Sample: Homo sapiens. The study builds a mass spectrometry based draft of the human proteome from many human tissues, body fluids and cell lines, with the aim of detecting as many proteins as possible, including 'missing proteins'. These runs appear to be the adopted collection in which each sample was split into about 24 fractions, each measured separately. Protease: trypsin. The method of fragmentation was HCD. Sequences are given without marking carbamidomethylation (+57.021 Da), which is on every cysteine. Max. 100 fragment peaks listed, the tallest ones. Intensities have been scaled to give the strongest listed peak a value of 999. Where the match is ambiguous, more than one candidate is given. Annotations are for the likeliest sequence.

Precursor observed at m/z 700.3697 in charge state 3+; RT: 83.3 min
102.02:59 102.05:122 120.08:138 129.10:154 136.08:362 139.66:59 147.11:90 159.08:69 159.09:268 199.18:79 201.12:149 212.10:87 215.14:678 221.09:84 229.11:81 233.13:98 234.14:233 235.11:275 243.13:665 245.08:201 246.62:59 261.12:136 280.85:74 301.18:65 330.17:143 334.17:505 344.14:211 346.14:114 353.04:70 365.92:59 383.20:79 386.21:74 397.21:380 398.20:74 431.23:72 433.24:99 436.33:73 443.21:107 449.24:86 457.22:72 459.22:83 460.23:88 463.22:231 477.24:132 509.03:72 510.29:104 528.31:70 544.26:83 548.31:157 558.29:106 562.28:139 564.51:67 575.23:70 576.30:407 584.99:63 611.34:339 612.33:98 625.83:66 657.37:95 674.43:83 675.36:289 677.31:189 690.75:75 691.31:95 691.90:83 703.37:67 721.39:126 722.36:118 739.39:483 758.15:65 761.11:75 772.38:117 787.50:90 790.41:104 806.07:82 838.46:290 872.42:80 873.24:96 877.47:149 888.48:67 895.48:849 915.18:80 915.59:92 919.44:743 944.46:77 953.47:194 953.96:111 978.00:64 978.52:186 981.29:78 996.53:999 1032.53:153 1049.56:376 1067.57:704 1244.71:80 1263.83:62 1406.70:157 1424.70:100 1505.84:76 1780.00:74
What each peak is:
y(9): 996.53
y(8): 895.48
b(8): 919.44
y(10): 1067.57
a(2): 215.14
b(2): 243.13
int. SFV: 334.17
y(6): 739.39
b(5): 576.30
y(3): 397.21
y(10)-H2O: 1049.56
immonium Y: 136.08
y(5): 611.34
y(7): 838.46
b(6): 675.36
int. SF: 235.11
y(2): 234.14
int. ESFV: 463.22
int. VED: 344.14
int. ED: 245.08
y(9)-H2O: 978.52
y(13)-H2O: 1406.70
y(1)-H2O: 129.10
b(9): 1032.53
y(8)-H2O: 877.47
b(3): 330.17
immonium F: 120.08
b(4): 477.24
y(6)-H2O: 721.39
immonium E: 102.05
y(6)-NH3: 722.36
int. VVED: 443.21
b(5)-H2O: 558.29
y(4): 510.29
y(13): 1424.70
int. SFVV: 433.24
b(6)-H2O: 657.37
y(1): 147.11
a(4): 449.24
b(4)-H2O: 459.22
int. TG: 159.08
Putative peptide: IESFVVEDIATGVQTLYSK (99%)
PTMs: none; Elemental formula: C95H151N21O32; Calculated mass: 2098.0834 Da; Matched intensity: 69%; Bond coverage: 16 of 18; Protein match: Antiviral innate immune response receptor RIG-I (RIGI, O95786); Location: 889-907; Taxon: Homo sapiens; Order not shown by the fragments: I1-E2, E7-D8